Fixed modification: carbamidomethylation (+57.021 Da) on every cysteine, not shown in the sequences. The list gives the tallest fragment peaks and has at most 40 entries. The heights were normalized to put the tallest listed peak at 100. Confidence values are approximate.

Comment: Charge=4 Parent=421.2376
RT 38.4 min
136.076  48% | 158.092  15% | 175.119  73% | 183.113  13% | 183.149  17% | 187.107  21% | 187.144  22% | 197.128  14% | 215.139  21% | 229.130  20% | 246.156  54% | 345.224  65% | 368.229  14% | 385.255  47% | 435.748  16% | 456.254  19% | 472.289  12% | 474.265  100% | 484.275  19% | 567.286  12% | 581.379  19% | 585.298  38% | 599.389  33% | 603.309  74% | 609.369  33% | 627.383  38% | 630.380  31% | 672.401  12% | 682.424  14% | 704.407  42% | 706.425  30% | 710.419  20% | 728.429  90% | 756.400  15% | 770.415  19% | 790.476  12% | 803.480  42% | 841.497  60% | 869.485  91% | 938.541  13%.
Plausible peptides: {"IKVHEVYPLEEVAR": 0.99}
Mods: none | Elemental formula: C77H124N20O22 | Error: +0.8 ppm | Share of listed intensity explained: 51% | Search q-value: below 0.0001 | Protein: Probable quinone oxidoreductase (SMACR_01165, A0A8S8ZBI7) | Protein positions: 306-319 | Residues the ladder does not order: I1-V6, P8-L9
Identified fragments: 474.265 is y4; 869.485 is b7; 603.309 is y5; 175.119 is y1; 345.224 is y3; 841.497 is a7; 246.156 is y2; 136.076 is immonium Y; 585.298 is y5-H2O; 706.425 is b6; 229.130 is y2-NH3; 456.254 is y4-H2O; 158.092 is y1-NH3

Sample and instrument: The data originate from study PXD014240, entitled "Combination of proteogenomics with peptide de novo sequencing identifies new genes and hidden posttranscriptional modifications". This sample is of Sordaria macrospora origin. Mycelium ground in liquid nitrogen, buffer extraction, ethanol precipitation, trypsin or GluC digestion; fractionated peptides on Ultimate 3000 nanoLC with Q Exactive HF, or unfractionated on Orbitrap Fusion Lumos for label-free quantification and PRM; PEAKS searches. Sample conditions: strain: R19027 (wild type); genotype: wild type; genome: PRJNA391581; material: mycelium; time: 7 days; medium: BMM liquid medium; method: trypsin digestion, pH 8. Proteins were proteolysed with trypsin.